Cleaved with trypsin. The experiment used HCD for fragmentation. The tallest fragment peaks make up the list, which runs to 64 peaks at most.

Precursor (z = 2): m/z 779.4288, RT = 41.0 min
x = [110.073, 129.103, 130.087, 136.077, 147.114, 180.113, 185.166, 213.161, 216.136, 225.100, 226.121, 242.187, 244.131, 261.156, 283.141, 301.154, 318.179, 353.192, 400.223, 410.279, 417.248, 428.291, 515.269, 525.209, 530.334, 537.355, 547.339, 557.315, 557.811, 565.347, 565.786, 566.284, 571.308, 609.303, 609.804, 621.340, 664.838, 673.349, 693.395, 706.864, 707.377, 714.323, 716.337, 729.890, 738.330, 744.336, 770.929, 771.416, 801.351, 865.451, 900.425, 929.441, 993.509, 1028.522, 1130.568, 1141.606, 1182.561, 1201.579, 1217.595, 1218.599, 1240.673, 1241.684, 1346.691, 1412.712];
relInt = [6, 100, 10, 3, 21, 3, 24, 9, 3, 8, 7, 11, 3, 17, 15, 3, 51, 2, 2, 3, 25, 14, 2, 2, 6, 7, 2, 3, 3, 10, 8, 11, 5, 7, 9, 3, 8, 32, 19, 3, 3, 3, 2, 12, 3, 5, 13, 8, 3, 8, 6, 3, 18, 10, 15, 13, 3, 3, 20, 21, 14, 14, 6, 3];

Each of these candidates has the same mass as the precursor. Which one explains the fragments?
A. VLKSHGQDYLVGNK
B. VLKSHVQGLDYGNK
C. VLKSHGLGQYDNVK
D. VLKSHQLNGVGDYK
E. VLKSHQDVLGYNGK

(A)
For the b and y ions, the match counts are 21 for A, 14 for B, 11 for C, 13 for D and 15 for E.

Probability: 99%
Explained peaks: 110.073 [immonium H]; 129.103 [y1-H2O]; 130.087 [y1-NH3]; 136.077 [immonium Y]; 147.114 [y1]; 185.166 [a2]; 213.161 [b2]; 216.136 [KS internal]; 225.100 [SH internal]; 242.187 [LK internal]; 244.131 [y2-NH3]; 261.156 [y2]; 301.154 [y3-NH3]; 318.179 [y3]; 353.192 [KSH internal]; 400.223 [y4-NH3]; 410.279 [b4-H2O]; 417.248 [y4]; 428.291 [b4]; 530.334 [y5]; 537.355 [a5]; 547.339 [b5-H2O]; 565.347 [b5]; 565.786 [y10^2]; 566.284 [y10^2 13C]; 571.308 [b10^2]; 609.303 [y11^2]; 609.804 [y11^2 13C]; 664.838 [y12-NH3^2]; 673.349 [y12^2]; 693.395 [y6]; 729.890 [y13^2]; 865.451 [b8]; 993.509 [y9]; 1028.522 [b9]; 1130.568 [y10]; 1141.606 [b10]; 1217.595 [y11]; 1218.599 [y11 13C]; 1240.673 [b11]; 1241.684 [b11 13C]